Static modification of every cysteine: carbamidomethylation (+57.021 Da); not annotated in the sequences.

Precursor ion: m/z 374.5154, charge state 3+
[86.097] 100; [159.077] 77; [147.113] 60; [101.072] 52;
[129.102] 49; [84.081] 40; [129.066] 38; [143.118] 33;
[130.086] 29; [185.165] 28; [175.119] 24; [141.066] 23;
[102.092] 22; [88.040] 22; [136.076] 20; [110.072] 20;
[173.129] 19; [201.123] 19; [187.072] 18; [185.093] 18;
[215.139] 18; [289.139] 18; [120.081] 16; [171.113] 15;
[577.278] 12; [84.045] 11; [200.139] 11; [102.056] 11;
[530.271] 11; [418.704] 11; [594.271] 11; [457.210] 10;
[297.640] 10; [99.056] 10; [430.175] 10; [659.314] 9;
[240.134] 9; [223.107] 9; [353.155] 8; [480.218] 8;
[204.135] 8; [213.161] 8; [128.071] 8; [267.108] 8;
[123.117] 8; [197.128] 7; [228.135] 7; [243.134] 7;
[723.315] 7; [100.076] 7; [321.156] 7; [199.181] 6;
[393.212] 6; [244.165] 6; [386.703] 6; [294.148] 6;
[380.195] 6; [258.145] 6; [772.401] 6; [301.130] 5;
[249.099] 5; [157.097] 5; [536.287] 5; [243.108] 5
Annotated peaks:
immonium E-H2O	84.045
immonium K-NH3	84.081
immonium L/I	86.097
a(1)	88.040
immonium E	102.056
immonium H	110.072
y(1)-H2O	129.102
y(1)-NH3	130.086
immonium Y	136.076
y(1)	147.113
a(2)	159.077
b(2)	187.072
a(3)	258.145
y(2)	294.148
y(4)²⁺	297.640
y(5)-H2O²⁺	353.155
IEH internal	380.195
y(6)-CH4SO²⁺	386.703
y(3)-CH4SO	393.212
y(6)²⁺	418.704
EHY internal	430.175
y(3)	457.210
y(4)-CH4SO	530.271
y(4)	594.271
y(5)-CH4SO	659.314
y(5)	723.315
y(6)-CH4SO	772.401
Putative peptide: DAVIEHYM[Oxidation]K
Confidence: 0.99
Competing matches: none close
Mass error: +1.8 ppm; Cleavages seen: 7 of 8; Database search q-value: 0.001; Protein: NADH dehydrogenase [ubiquinone] 1 subunit C2 (nduc-2, Q9BL33); Protein's organism: Caenorhabditis elegans; Measured neutral mass: 1120.524 Da

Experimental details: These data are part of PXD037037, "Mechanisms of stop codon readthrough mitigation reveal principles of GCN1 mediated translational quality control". Species in the dataset: Caenorhabditis elegans and Homo sapiens. Peptides were produced with trypsin as the protease. MS2 spectra: HCD, acquired on Q Exactive HF.